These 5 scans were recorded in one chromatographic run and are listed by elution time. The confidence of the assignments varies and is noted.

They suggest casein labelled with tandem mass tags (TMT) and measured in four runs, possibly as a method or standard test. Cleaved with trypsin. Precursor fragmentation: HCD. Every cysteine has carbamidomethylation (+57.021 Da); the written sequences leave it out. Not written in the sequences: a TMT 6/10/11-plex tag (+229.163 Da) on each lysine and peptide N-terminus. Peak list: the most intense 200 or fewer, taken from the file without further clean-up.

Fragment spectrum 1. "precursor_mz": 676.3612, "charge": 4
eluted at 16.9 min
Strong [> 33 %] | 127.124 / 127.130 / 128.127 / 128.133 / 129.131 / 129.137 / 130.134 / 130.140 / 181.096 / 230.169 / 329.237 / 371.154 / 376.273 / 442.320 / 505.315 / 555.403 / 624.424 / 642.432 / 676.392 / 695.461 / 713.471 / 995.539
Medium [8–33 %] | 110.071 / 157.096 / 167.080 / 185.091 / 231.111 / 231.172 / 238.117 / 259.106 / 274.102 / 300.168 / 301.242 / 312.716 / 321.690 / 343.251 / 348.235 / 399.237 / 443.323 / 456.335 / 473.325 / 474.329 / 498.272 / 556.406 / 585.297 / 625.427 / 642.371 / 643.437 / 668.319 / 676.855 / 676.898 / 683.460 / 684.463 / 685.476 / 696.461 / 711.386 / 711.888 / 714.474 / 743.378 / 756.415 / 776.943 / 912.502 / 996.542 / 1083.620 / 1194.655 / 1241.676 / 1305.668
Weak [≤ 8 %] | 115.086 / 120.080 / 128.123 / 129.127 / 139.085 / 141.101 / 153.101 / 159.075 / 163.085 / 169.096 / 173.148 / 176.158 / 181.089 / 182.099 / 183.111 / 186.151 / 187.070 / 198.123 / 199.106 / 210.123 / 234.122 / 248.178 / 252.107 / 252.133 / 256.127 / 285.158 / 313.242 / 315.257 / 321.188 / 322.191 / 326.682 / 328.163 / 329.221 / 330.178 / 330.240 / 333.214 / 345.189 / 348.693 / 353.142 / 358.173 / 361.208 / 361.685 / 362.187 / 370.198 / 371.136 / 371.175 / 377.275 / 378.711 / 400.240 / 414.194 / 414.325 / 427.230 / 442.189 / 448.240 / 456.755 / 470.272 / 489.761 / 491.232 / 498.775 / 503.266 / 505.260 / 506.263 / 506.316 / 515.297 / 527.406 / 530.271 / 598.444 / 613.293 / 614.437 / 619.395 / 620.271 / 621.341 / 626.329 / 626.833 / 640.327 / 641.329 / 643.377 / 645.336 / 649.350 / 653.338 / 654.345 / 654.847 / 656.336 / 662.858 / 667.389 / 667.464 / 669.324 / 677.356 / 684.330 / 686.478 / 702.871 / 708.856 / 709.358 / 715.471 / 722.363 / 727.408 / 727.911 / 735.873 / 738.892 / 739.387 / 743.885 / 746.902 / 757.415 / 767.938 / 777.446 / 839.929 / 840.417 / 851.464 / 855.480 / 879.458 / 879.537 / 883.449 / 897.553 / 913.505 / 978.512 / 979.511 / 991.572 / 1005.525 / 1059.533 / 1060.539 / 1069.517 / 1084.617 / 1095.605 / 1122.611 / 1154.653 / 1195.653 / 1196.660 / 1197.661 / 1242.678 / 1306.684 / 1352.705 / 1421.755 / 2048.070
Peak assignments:
- 376.27: y1 +K
- 505.32: y2 +E
- 642.37: y3 +H
- 321.69: y3++
- 756.42: y4 +N
- 378.71: y4++
- 855.48: y5 +V
- 912.50: y6 +G
- 456.76: y6++
- 530.27: y12+++
- 329.24: b1 +V
- 442.32: b2 +I
- 555.40: b3 +I
- 642.43: b4 +S
- 739.39: y4-NH3
- 370.20: y4-NH3++
- 448.24: y6-NH3++
- 624.42: b4-H2O
- 301.24: a1
- 414.33: a2
- 527.41: a3
- 614.44: a4
- 238.12: int. PSA-H2O
- 256.13: int. PSA
- 274.10: int. SAD
- 371.15: int. PSAD
- 442.19: int. PSADA
- 110.07: immonium H
- 120.08: immonium F
- 230.17: whole tag
- 127.12: reporter ion
- 127.13: reporter ion
- 128.12: reporter ion
- 128.13: reporter ion
- 128.13: reporter ion
- 129.13: reporter ion
- 129.13: reporter ion
- 129.14: reporter ion
- 130.13: reporter ion
- 130.14: reporter ion
- 231.17: whole tag iso1
- 322.19: y3++ iso1
- 330.24: b1 iso1
- 377.28: y1 iso1
- 443.32: b2 iso1
- 506.32: y2 iso1
- 556.41: b3 iso1
- 625.43: b4-H2O iso1
- 643.38: y3 iso1
- 643.44: b4 iso1
- 757.42: y4 iso1
- 913.51: y6 iso1
Proposed peptides:
- VIISTPSADAPMFVMGVNHEK at M+1 (confidence 99%)

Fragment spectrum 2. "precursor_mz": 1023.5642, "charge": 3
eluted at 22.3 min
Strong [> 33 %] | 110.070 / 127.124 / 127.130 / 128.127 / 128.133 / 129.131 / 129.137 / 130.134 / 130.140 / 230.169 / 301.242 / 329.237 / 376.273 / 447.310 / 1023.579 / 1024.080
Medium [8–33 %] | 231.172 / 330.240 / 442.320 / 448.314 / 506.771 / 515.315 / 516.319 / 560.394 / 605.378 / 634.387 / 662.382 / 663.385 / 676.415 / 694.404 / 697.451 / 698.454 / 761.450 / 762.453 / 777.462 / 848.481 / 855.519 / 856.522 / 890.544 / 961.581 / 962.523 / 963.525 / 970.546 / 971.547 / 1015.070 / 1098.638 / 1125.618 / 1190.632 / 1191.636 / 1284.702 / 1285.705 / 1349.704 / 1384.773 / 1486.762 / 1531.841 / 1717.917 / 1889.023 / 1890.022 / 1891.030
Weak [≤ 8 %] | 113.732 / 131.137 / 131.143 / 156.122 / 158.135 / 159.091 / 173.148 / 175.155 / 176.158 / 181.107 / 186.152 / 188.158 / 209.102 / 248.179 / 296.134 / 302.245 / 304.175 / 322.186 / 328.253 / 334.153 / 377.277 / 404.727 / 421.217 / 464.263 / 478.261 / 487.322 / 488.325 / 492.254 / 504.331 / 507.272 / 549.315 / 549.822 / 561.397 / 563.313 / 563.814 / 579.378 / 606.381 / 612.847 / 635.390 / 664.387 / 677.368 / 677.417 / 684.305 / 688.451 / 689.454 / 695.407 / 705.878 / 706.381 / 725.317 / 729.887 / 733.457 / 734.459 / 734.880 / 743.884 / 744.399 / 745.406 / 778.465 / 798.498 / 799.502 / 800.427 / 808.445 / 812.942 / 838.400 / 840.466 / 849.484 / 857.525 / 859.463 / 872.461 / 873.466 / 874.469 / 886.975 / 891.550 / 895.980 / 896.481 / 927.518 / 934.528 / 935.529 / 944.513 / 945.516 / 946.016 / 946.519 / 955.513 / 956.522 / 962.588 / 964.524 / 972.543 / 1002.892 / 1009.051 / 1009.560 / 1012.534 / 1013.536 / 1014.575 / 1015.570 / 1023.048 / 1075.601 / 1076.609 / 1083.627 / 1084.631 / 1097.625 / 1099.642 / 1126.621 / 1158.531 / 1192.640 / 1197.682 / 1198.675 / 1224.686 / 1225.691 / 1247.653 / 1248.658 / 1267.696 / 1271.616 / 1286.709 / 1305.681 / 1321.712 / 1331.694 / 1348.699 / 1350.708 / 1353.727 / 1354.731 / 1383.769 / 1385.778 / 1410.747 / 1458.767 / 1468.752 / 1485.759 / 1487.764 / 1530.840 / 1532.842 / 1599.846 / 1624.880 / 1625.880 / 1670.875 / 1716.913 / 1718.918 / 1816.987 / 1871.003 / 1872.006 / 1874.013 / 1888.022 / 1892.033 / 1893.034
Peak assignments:
- 376.27: y1 +K
- 504.33: y2 +Q
- 605.38: y3 +T
- 676.42: y4 +A
- 777.46: y5 +T
- 890.54: y6 +I
- 961.58: y7 +A
- 1098.64: y8 +H
- 1530.84: y12
- 329.24: b1 +V
- 442.32: b2 +I
- 579.38: b3 +H
- 301.24: a1
- 322.19: int. HAI
- 110.07: immonium H
- 230.17: whole tag
- 127.12: reporter ion
- 127.13: reporter ion
- 128.13: reporter ion
- 128.13: reporter ion
- 129.13: reporter ion
- 129.14: reporter ion
- 130.13: reporter ion
- 130.14: reporter ion
- 131.14: reporter ion
- 131.14: reporter ion
- 231.17: whole tag iso1
- 302.25: a1 iso1
- 330.24: b1 iso1
- 377.28: y1 iso1
- 606.38: y3 iso1
- 677.42: y4 iso1
- 778.47: y5 iso1
- 891.55: y6 iso1
- 962.59: y7 iso1
- 1099.64: y8 iso1
- 1531.84: y12 iso1
- 1532.84: y12 iso2
Proposed peptides:
- VIHENFGIVEGLMTTVHAITATQK at M+1 (confidence 90%)
- VIHENFGVIEGLMTTVHAITATQK at M+1 (confidence 5%)

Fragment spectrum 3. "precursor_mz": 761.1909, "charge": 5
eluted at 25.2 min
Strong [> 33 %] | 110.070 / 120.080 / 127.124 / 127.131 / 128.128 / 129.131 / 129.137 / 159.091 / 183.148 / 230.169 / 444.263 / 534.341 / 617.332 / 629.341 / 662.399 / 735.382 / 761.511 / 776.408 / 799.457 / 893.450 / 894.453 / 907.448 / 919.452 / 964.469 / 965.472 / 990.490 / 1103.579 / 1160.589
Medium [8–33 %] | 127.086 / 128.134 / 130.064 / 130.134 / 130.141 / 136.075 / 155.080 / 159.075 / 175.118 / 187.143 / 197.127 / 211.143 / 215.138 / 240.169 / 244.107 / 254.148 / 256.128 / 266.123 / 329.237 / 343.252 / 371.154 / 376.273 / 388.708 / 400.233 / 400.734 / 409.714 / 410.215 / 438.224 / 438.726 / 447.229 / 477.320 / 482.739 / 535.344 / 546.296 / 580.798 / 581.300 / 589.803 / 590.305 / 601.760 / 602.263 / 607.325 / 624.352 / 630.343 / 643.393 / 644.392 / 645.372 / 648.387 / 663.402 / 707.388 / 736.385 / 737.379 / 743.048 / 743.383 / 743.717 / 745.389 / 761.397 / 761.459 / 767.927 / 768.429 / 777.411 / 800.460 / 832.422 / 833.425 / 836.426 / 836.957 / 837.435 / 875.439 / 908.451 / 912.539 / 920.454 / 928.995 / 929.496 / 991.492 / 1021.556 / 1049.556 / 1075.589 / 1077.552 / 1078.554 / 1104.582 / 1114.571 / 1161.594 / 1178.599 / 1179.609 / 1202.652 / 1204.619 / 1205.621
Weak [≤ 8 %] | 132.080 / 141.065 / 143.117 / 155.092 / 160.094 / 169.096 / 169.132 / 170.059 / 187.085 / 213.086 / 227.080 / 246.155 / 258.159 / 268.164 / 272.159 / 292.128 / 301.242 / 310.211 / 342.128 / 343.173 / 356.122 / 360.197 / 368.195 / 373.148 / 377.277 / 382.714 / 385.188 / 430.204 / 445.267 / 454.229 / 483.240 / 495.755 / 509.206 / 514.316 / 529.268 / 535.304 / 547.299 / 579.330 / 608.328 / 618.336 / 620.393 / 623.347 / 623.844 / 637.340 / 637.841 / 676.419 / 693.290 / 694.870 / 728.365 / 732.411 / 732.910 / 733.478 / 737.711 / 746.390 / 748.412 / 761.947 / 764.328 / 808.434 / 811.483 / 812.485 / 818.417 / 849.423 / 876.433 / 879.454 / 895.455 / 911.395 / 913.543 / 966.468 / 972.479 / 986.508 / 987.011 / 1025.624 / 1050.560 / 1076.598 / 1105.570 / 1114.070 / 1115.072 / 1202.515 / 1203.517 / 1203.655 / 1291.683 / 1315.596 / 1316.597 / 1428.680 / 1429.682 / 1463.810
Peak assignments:
- 376.27: y1 +K
- 477.32: y2 +T
- 534.34: y3 +G
- 662.40: y4 +Q
- 799.46: y5 +H
- 400.23: y5++
- 912.54: y6 +I
- 1025.62: y7 +L
- 1463.81: y10 +FYQ
- 732.41: y10++
- 767.93: y11++ +A
- 929.00: y14++ +GQH
- 986.51: y15++ +N(+0.98)
- 1114.07: y18++ +PGT
- 743.05: y18+++
- 1178.60: y19++ +E
- 329.24: b1 +V
- 444.26: b2 +D
- 607.33: b3 +Y
- 735.38: b4 +Q
- 836.43: b5 +T
- 893.45: b6 +G
- 1103.58: b8 +PI
- 1202.65: b9 +V
- 644.39: y4-H2O
- 645.37: y4-NH3
- 818.42: b5-H2O
- 875.44: b6-H2O
- 301.24: a1
- 579.33: a3
- 707.39: a4
- 808.43: a5
- 1075.59: a8
- 127.09: int. GP-CO
- 141.07: int. TG-H2O
- 155.08: int. GP
- 159.08: int. TG
- 183.15: int. PI-CO
- 211.14: int. PI
- 244.11: int. WG
- 256.13: int. TGP
- 266.12: int. QH
- 268.16: int. GPI
- 292.13: int. YQ
- 310.21: int. PIV
- 343.17: int. VWG
- 371.15: int. PGTN(+0.98)
- 373.15: int. WGE
- 110.07: immonium H
- 120.08: immonium F
- 136.08: immonium Y
- 159.09: immonium W
- 230.17: whole tag
- 127.12: reporter ion
- 127.13: reporter ion
- 128.13: reporter ion
- 128.13: reporter ion
- 129.13: reporter ion
- 129.14: reporter ion
- 130.13: reporter ion
- 130.14: reporter ion
- 160.09: immonium W iso1
- 377.28: y1 iso1
- 400.73: y5++ iso1
- 445.27: b2 iso1
- 535.34: y3 iso1
- 608.33: b3 iso1
- 663.40: y4 iso1
- 732.91: y10++ iso1
- 736.39: b4 iso1
- 743.38: y18+++ iso1
- 743.72: y18+++ iso2
- 768.43: y11++ iso1
- 800.46: y5 iso1
- 837.44: b5 iso1
- 894.45: b6 iso1
- 895.46: b6 iso2
- 913.54: y6 iso1
- 929.50: y14++ iso1
- 987.01: y15++ iso1
- 1076.60: a8 iso1
- 1104.58: b8 iso1
- 1114.57: y18++ iso1
- 1115.07: y18++ iso2
- 1203.66: b9 iso1
Proposed peptides:
- VDYQTGPIVWGEPGTN(+0.98)GQHAFYQLIHQGTK at M+1 (confidence 85%)
- anything else (confidence 15%)

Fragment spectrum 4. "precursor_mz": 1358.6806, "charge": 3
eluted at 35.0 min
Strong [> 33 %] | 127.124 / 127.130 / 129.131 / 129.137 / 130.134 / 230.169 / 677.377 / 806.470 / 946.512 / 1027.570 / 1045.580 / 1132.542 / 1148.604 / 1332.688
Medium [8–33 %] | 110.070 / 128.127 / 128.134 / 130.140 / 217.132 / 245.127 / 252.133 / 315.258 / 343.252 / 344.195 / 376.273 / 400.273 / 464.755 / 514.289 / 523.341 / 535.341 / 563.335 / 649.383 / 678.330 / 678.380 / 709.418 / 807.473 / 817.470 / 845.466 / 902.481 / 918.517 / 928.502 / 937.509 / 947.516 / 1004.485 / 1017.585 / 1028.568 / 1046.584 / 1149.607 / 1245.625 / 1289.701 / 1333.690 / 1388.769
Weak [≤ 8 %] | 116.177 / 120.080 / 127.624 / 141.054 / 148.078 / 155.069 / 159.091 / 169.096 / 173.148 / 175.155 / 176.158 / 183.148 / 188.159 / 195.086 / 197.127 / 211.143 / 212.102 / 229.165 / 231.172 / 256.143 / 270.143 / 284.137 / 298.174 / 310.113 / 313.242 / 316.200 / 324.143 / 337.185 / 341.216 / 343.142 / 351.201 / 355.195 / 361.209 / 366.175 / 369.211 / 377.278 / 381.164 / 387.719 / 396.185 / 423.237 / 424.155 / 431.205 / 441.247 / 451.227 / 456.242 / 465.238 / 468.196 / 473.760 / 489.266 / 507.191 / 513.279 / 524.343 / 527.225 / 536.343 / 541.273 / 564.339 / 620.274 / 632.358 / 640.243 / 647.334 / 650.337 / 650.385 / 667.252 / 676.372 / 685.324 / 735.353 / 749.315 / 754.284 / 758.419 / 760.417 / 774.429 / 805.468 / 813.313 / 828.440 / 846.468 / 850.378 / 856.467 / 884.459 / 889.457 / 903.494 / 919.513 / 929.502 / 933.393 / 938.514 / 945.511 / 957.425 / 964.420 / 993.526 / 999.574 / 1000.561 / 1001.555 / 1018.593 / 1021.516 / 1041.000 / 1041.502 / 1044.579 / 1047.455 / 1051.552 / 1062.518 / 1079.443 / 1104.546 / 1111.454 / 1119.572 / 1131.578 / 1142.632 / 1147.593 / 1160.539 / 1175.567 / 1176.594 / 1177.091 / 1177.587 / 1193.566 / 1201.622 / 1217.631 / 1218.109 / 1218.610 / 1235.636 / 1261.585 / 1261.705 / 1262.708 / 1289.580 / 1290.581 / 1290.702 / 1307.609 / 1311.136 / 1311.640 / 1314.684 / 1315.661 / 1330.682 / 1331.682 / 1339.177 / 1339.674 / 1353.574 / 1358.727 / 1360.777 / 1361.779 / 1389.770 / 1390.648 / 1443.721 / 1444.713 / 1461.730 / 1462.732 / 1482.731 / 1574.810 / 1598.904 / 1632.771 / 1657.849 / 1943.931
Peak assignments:
- 376.27: y1 +K
- 523.34: y2 +F
- 709.42: y3 +W
- 806.47: y4 +P
- 937.51: y5 +M
- 1051.55: y6 +N
- 1148.60: y7 +P
- 1235.64: y8 +S
- 1332.69: y9 +P
- 1461.73: y10 +E
- 1574.81: y11 +L
- 343.25: b1 +I
- 400.27: b2 +G
- 563.34: b3 +Y
- 677.38: b4 +N
- 774.43: b5 +P
- 845.47: b6 +A
- 946.51: b7 +T
- 1045.58: b8 +V
- 1142.63: b9 +P
- 1289.70: b10 +F
- 1388.77: b11 +V
- 1598.90: b13 +PI
- 1119.57: b19++
- 1176.59: b20++ +N
- 1131.58: y7-NH3
- 1217.63: y8-H2O
- 1314.68: y9-H2O
- 1315.66: y9-NH3
- 1443.72: y10-H2O
- 1657.85: y12-CH4SO
- 1943.93: y15-CH4SO
- 828.44: b6-NH3
- 928.50: b7-H2O
- 1027.57: b8-H2O
- 315.26: a1
- 535.34: a3
- 649.38: a4
- 817.47: a6
- 918.52: a7
- 1017.59: a8
- 1261.71: a10
- 1360.78: a11
- 169.10: int. PA
- 183.15: int. PI-CO
- 195.09: int. HG
- 197.13: int. VP
- 211.14: int. PI
- 212.10: int. NP
- 217.13: int. PF-CO
- 245.13: int. PF
- 252.13: int. PAT-H2O
- 256.14: int. PW-CO
- 270.14: int. PAT
- 284.14: int. PW
- 298.17: int. TVP
- 310.11: int. HGD
- 324.14: int. WH
- 343.14: int. PNM
- 344.20: int. VPF
- 355.20: int. PISG
- 369.21: int. PATV
- 381.16: int. GWH
- 396.19: int. PSPN
- 424.16: int. HGDN
- 431.21: int. PWF
- 441.25: int. PFVP
- 468.20: int. SGWH
- 527.23: int. PSPNM
- 541.27: int. PISGW
- 678.33: int. PISGWH
- 110.07: immonium H
- 120.08: immonium F
- 159.09: immonium W
- 230.17: whole tag
- 127.12: reporter ion
- 127.13: reporter ion
- 128.13: reporter ion
- 128.13: reporter ion
- 129.13: reporter ion
- 129.14: reporter ion
- 130.13: reporter ion
- 130.14: reporter ion
- 231.17: whole tag iso1
- 377.28: y1 iso1
- 524.34: y2 iso1
- 536.34: a3 iso1
- 564.34: b3 iso1
- 650.39: a4 iso1
- 678.38: b4 iso1
- 807.47: y4 iso1
- 846.47: b6 iso1
- 919.51: a7 iso1
- 929.50: b7-H2O iso1
- 938.51: y5 iso1
- 947.52: b7 iso1
- 1018.59: a8 iso1
- 1028.57: b8-H2O iso1
- 1046.58: b8 iso1
- 1149.61: y7 iso1
- 1177.09: b20++ iso1
- 1177.59: b20++ iso2
- 1262.71: a10 iso1
- 1290.70: b10 iso1
- 1333.69: y9 iso1
- 1361.78: a11 iso1
- 1389.77: b11 iso1
- 1444.71: y10-H2O iso1
- 1462.73: y10 iso1
Proposed peptides:
- IGYNPATVPFVPISGWHGDNM(+15.99)LEPSPNMPWFK at M+1 (confidence 98%)

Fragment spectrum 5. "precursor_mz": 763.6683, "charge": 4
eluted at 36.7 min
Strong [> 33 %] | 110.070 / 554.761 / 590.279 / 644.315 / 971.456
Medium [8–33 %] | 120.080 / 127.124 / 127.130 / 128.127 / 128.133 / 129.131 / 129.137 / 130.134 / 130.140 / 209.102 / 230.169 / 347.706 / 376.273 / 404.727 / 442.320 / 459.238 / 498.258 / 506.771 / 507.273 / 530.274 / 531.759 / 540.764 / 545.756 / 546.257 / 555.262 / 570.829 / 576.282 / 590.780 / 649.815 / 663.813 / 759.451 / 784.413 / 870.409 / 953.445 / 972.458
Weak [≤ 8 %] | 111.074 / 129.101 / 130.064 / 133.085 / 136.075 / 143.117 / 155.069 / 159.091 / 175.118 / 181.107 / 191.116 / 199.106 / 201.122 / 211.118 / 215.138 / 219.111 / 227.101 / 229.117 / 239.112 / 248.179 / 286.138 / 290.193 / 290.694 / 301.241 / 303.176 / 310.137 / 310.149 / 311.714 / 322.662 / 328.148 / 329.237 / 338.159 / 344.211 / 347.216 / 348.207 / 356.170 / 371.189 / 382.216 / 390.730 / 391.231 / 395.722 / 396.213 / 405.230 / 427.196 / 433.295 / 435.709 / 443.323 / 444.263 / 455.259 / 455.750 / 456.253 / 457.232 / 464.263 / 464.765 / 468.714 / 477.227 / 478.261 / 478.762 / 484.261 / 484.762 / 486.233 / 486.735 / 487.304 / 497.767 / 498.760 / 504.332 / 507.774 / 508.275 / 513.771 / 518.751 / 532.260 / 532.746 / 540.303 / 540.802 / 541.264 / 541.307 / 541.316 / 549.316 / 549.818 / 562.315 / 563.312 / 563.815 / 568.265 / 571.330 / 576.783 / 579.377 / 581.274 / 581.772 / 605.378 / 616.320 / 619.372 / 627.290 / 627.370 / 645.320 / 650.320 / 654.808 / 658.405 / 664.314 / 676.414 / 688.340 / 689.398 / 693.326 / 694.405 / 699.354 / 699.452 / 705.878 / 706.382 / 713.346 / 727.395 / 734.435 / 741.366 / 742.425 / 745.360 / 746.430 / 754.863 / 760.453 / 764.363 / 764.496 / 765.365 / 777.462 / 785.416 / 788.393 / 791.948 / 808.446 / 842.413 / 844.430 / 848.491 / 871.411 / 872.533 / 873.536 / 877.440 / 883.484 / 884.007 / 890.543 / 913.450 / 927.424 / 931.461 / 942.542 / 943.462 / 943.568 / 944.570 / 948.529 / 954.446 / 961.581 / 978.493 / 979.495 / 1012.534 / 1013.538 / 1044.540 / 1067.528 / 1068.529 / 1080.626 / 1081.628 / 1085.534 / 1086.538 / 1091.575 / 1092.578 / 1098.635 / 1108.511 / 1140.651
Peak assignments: no ion series assigned
Proposed peptides: unidentified